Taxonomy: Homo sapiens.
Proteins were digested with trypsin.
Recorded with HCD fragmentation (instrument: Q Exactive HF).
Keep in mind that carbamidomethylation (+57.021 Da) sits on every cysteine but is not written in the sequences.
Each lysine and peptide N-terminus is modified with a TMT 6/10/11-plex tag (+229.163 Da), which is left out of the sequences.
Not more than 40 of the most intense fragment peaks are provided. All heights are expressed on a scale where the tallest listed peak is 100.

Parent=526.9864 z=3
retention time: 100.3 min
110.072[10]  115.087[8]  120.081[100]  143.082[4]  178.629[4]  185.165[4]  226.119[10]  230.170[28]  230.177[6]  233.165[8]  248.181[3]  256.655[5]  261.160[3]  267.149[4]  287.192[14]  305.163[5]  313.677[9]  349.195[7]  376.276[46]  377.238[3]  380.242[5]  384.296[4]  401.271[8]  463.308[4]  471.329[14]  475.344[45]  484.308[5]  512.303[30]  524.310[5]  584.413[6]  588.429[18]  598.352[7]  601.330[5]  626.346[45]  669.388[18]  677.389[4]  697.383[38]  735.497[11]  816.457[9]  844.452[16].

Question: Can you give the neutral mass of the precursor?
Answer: In daltons, 1577.937, from (m/z − 1.00728) × 3.

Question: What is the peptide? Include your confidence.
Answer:
* GPQNAFFLVK (prob. 99%)

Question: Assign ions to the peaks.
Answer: 120.081: imm. F, 376.276: y_1, 475.344: y_2, 626.346: b_4, 697.383: b_5, 512.303: b_3, 230.170: tag ion, 588.429: y_3, 669.388: a_5, 844.452: b_6, 287.192: b_1, 735.497: y_4, 226.119: internal PQ, 816.457: a_6, 233.165: internal FL-28, 598.352: y_8^2+, 484.308: a_3, 261.160: internal FL

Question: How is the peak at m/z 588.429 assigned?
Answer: The ion observed at m/z 588.429 is y_3. It represents the last 3 residues (LVK), charge 1+.

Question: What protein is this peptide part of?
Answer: Transcriptional enhancer factor TEF-1 (TEAD1, P28347), residues 280 to 289.

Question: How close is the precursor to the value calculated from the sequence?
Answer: The calculated m/z comes out at 526.9851, for an error of +2.4 ppm.

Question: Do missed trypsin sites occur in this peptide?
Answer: There are none.